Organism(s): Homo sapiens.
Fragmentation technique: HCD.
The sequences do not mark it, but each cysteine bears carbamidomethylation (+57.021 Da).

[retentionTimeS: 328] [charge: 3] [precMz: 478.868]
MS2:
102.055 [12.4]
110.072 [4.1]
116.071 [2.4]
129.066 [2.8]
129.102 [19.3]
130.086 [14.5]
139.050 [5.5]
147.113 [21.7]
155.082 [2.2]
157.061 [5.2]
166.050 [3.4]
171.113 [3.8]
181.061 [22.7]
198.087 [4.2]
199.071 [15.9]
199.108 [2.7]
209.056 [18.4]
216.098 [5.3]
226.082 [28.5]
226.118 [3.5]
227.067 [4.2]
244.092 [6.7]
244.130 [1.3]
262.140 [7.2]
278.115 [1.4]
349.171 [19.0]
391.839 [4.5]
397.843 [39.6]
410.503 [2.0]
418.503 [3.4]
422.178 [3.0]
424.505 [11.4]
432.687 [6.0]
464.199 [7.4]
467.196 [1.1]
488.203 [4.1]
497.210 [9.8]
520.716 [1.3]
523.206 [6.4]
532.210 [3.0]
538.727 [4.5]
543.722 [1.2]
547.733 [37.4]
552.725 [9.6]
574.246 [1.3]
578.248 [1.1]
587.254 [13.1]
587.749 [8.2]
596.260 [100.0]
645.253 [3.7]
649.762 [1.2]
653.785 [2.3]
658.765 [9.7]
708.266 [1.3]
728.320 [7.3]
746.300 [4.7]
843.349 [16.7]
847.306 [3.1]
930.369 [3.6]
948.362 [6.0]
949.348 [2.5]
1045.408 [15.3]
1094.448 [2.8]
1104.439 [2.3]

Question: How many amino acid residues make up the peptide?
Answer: 12 residues in total.

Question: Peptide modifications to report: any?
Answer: Negative.

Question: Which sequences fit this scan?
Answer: ENPTEREDDSDK (0.90)

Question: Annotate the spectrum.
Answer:
- 102.055: a1
- 129.102: y1-H2O
- 130.086: y1-NH3
- 147.113: y1
- 171.113: internal PT-CO
- 199.108: internal PT
- 216.098: a2
- 226.082: b2-H2O
- 227.067: b2-NH3
- 244.092: b2
- 244.130: y2-H2O
- 262.140: y2
- 349.171: y3
- 397.843: y10³⁺
- 432.687: y7²⁺
- 464.199: y4
- 488.203: y8-H2O²⁺
- 497.210: y8²⁺
- 538.727: y9-H2O²⁺
- 543.722: b9²⁺
- 547.733: y9²⁺
- 587.254: y10-H2O²⁺
- 587.749: y10-NH3²⁺
- 596.260: y10²⁺
- 708.266: y6
- 728.320: internal PTERED